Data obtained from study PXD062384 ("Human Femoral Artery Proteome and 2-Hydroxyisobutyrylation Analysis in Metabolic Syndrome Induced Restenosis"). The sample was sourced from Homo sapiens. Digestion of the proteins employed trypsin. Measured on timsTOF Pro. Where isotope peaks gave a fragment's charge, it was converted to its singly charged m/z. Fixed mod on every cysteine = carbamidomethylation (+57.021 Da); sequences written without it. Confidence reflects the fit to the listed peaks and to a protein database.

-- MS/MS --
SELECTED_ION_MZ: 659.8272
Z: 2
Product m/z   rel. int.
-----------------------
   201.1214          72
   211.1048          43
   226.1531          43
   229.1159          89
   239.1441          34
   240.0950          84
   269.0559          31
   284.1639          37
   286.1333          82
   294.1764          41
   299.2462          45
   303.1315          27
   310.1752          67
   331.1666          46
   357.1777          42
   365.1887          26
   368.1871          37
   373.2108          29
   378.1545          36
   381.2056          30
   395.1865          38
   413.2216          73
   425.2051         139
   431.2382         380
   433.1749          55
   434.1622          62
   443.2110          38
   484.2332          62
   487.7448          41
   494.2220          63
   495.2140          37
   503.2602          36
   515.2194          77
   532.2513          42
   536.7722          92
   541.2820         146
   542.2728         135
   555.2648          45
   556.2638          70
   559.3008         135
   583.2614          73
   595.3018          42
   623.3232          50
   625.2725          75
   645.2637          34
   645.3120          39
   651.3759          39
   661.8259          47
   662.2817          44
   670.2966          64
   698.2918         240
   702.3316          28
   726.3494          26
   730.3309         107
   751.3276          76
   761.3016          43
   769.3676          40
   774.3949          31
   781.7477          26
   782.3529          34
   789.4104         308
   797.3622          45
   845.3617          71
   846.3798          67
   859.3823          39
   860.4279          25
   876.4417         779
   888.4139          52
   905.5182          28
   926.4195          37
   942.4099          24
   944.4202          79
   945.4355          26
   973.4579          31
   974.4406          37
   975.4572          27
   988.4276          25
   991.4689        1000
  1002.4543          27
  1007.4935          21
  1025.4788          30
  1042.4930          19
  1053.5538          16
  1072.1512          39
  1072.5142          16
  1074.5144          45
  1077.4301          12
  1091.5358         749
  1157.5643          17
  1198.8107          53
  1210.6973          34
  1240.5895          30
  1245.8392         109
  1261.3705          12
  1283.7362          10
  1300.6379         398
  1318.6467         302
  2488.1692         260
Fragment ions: y2 294.1764 | y3 431.2382 | y4 559.3008 | y6 789.4104 | y7 876.4417 | y8 991.4689 | y10^2 595.3018 | b2 229.1159 | b4 443.2110 | b8 888.4139 | b9 1025.4788 | y4-NH3 542.2728 | y8-H2O 973.4579 | y8-NH3 974.4406 | y9-H2O 1072.5142 | y9-H2O^2 536.7722 | b2-H2O 211.1048 | b3-H2O 310.1752 | b4-H2O 425.2051 | a2 201.1214 | precursor 1318.6467 | internal VDSM 433.1749
Sequences that fit:
* EVVDSMVQHFK - 99%
Modified residues: none
Formula: C58H91N15O18S
Monoisotopic mass: 1317.6387 Da
Precursor error: +0.9 ppm
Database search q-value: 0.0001
Order taken from the database: M6-V7, F10-K11